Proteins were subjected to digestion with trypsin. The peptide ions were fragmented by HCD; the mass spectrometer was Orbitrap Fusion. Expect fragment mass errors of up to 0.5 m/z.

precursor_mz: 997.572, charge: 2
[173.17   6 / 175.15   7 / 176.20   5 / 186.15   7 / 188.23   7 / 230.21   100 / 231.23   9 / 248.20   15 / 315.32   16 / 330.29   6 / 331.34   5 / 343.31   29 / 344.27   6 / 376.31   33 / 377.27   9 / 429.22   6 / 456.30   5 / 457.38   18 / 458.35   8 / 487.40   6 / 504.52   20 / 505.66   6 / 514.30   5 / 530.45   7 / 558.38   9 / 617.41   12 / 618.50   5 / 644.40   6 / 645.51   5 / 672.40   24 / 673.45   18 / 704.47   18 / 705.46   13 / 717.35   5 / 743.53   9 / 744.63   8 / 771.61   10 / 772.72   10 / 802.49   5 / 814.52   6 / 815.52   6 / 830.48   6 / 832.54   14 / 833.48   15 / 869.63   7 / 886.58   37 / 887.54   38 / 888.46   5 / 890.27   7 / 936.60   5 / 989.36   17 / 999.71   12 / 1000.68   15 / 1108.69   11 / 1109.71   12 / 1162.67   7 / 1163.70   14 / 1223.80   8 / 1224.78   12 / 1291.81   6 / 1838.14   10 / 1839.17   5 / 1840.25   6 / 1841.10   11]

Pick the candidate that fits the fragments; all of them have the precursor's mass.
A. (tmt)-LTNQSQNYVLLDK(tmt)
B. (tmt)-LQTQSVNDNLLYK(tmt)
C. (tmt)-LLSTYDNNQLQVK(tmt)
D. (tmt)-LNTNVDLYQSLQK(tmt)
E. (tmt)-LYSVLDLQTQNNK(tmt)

The peptide is (tmt)-LNTNVDLYQSLQK(tmt) (D). b and y ions matched: 4 for A, 5 for B, 4 for C, 15 for D and 4 for E.

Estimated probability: 0.99
Explained peaks: y1 = 376.31, y2 = 504.52, y3 = 617.41, y4 = 704.47, y5 = 832.54, y7 = 1108.69, y8 = 1223.80, b1 = 343.31, b2 = 457.38, b3 = 558.38, b4 = 672.40, b5 = 771.61, b6 = 886.58, b7 = 999.71, b8 = 1162.67, y2-NH3 = 487.40, y5-H2O = 814.52, b6-NH3 = 869.63, a1 = 315.32, a2 = 429.22, a3 = 530.45, a4 = 644.40, a5 = 743.53, parent-NH3^2 = 989.36, y1 M+1 = 377.27, y2 M+1 = 505.66, y3 M+1 = 618.50